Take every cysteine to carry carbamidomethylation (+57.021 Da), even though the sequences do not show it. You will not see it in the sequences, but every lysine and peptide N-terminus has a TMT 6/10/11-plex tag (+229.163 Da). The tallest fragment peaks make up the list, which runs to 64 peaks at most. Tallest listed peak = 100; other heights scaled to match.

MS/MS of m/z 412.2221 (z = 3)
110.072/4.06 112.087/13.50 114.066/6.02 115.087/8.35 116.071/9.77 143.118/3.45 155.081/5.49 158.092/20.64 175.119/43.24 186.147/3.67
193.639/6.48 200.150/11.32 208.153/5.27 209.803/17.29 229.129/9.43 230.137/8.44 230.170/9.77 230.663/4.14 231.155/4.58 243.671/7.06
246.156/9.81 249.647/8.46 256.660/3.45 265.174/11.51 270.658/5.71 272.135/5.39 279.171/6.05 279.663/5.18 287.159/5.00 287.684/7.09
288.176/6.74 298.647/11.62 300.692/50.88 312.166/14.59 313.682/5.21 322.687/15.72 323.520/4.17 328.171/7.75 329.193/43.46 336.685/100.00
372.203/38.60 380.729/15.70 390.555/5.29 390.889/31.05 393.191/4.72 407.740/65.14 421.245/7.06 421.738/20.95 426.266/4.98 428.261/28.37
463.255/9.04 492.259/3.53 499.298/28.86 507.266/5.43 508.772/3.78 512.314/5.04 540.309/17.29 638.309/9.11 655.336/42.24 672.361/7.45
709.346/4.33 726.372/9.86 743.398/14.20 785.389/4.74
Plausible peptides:
#1 RGNDAVM(ox)AR	0.99
Mods: oxidation on M7; Calculated monoisotopic mass: 1233.6451 Da; Precursor mass error: -0.5 ppm; Intensity explained: 58%; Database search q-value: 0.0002; Protein match: Cytoplasmic aconitate hydratase (ACO1, P21399); Protein positions: 713-721; Order taken from the database: G2-N3
Peak identities:
ion	m/z
imm R-NH3	112.087
y1-NH3	158.092
y1	175.119
b1²⁺	193.639
y2-NH3	229.129
cleaved tag	230.170
y2	246.156
b3-NH3²⁺	270.658
b3²⁺	279.171
b4-NH3²⁺	328.171
y3-CH4SO	329.193
b4²⁺	336.685
b5²⁺	372.203
precursor-CH4SO³⁺	390.889
y3	393.191
b6²⁺	421.738
b2-NH3	426.266
y4-CH4SO	428.261
y4	492.259
y5-CH4SO	499.298
b3-NH3	540.309
b4-NH3	655.336
b4	672.361
b5-NH3	726.372
b5	743.398
y8-CH4SO	785.389

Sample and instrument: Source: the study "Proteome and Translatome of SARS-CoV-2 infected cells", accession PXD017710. The sample originates from Homo sapiens. Conditions of this sample: run type: fraction series; material: cells; fraction: 3. The protease used was trypsin. These are HCD spectra acquired on Q Exactive HF.